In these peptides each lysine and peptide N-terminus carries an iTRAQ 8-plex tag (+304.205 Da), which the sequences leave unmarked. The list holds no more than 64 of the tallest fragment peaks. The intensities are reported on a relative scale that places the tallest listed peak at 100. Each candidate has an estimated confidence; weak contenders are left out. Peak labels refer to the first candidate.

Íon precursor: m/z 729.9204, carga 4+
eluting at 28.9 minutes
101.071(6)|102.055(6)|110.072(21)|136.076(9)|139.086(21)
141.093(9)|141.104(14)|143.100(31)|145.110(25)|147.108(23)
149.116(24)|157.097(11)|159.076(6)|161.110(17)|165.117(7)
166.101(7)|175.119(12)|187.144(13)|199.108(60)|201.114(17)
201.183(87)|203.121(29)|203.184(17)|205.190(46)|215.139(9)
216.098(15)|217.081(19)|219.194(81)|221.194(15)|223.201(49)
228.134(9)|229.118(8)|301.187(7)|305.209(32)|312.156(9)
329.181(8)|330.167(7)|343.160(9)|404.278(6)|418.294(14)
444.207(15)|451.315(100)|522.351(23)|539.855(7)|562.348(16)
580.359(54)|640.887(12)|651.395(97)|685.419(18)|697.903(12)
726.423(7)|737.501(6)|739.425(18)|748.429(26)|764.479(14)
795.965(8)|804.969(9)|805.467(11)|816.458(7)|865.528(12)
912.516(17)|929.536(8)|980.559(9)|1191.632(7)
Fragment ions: y1 +K (451.32) | y2 +E (580.36) | y3 +A (651.40) | y4 +L (764.48) | y5 +T (865.53) | y6 +D (980.56) | b1 +K (737.50) | b4^2+ +LEV (539.86) | b6^2+ +SD (640.89) | b7^2+ +N (697.90) | b8^2+ +T (748.43) | b9^2+ +I (804.97) | b12^2+ +TGG (912.52) | y2-18 (562.35) | b8-18^2+ (739.43) | b9-18^2+ (795.97) | int(TGG) (216.10) | int(GGL) (228.13) | int(LDT-18) (312.16) | int(NTI) (329.18) | int(LDT) (330.17) | int(GGLD) (343.16) | int(DNTI) (444.21) | immonium E (102.06) | intact tag (305.21) | b9^2+ isotope (805.47)
Potential peptides: {"KLEVSDNTITGGLDTLAEK": 0.99}
Share of listed intensity explained: 40%; Protein: Acidic leucine-rich nuclear phosphoprotein 32 family member (A0A3Q1FRW6); Stretches of unproven order: L2-V4, S5-D6, T10-G12

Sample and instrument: The sample was prepared from Acanthochromis polyacanthus. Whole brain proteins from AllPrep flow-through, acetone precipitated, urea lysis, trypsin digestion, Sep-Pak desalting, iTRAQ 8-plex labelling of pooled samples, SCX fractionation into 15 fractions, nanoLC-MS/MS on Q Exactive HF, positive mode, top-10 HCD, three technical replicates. Sample conditions: material: whole brain; time: juvenile, 5 weeks old; extract: protein, tryptic peptides, SCX fractionated; mixed channels: control and elevated CO2 (short-term, long-term, inter-generational) for sensitive and tolerant parental phenotypes. Digested with trypsin. Data acquired on Q Exactive HF.